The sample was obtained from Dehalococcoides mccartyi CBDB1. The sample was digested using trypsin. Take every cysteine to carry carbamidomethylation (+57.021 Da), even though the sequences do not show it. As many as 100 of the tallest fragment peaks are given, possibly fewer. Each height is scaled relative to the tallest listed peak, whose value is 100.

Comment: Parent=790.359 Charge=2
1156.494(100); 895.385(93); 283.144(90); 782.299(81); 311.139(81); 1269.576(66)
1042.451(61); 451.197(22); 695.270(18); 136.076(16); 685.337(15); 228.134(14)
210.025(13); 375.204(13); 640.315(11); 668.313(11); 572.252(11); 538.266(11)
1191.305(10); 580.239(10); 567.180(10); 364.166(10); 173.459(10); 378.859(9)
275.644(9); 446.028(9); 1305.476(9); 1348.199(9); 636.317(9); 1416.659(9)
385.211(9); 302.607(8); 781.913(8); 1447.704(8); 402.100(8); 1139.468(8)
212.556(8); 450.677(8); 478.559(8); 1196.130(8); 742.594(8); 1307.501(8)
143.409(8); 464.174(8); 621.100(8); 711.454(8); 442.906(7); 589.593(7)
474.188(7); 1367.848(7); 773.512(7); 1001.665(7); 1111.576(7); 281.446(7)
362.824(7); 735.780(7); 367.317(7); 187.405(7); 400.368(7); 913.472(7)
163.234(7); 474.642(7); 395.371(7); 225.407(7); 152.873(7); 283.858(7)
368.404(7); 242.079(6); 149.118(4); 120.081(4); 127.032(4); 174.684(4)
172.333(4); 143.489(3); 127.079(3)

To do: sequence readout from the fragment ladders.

Precursor neutral mass is 1578.703 Da (m/z 790.359, charge state 2+).

y series read C-terminus first; origin at water plus a proton (19.018):
y? 364.166: +345.148 = an unassigned stretch
y? 451.197: +87.031 = S
y? 580.239: +129.042 = E
y? 695.270: +115.031 = D
y? 782.299: +87.029 = S
y? 895.385: +113.086 = L/I
y? 1042.451: +147.066 = F
y? 1156.494: +114.043 = N
y? 1269.576: +113.082 = L/I
y? 1416.659: +147.083 = F
From the final y ion to the whole peptide (MH+): 163.05 = Y

b series (read from the N-terminus; start 1.007, a proton):
b2 311.139: +310.132 = possibly F + Y
b4 538.266: +227.127 = possibly A + R, or L/I + N, or Q + V
b5 685.337: +147.071 = F

Combined: YFLNFLSDES<gap 345.148>. These steps give only the mass of each gap. Leu and Ile weigh the same, so both are written L.

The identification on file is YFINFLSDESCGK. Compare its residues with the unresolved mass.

C(+57.02)GK accounts for the 345.148 gap (calc. 345.147).
The peptide's calculated mass is 1578.702 Da.

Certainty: 0.99
Annotated peaks: 120.081: immonium F, 136.076: immonium Y, 228.134: internal IN, 283.144: a2, 311.139: b2, 364.166: y3, 375.204: internal FIN, 451.197: y4, 538.266: b4, 580.239: y5, 668.313: b5-17, 685.337: b5, 695.270: y6, 782.299: y7, 895.385: y8, 1042.451: y9, 1139.468: y10-17, 1156.494: y10, 1269.576: y11, 1416.659: y12